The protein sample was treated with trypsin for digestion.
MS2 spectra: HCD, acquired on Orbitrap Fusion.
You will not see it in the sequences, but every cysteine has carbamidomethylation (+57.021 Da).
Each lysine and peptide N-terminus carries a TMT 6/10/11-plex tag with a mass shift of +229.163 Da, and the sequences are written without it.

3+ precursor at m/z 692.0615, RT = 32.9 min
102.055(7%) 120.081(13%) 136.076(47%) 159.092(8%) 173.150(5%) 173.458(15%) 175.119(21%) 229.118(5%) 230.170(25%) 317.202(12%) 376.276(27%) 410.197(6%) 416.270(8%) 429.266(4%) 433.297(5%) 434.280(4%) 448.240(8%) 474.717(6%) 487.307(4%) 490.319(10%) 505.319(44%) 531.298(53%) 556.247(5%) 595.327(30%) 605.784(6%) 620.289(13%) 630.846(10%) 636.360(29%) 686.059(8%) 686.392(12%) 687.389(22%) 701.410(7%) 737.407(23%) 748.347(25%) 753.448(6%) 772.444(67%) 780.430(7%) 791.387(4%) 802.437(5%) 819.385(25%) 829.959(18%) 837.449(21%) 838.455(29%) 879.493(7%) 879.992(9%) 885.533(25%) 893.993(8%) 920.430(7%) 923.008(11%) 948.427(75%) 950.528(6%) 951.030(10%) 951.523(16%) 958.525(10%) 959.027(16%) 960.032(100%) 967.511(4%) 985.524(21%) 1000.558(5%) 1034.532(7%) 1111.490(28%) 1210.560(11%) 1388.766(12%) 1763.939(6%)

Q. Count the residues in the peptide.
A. Number of residues: 14.

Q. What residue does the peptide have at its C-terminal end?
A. Arginine, symbol R.

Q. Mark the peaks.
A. y1 +R = 175.119; y4 +ENL = 531.298; y8²⁺ = 630.846; y12²⁺ = 829.959; b2 +VS = 416.270; b3 +A = 487.307; b7 = 1000.558; b10²⁺ +GKE = 772.444; b12²⁺ +EN = 893.993; b13²⁺ +L = 950.528; prec-H2O³⁺ = 686.059; prec-NH3³⁺ = 686.392; immonium E = 102.055; immonium W = 159.092; intact tag = 230.170; b13²⁺ iso1 = 951.030; b13²⁺ iso2 = 951.523

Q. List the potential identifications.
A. VSAVEVWGKEENLR, probable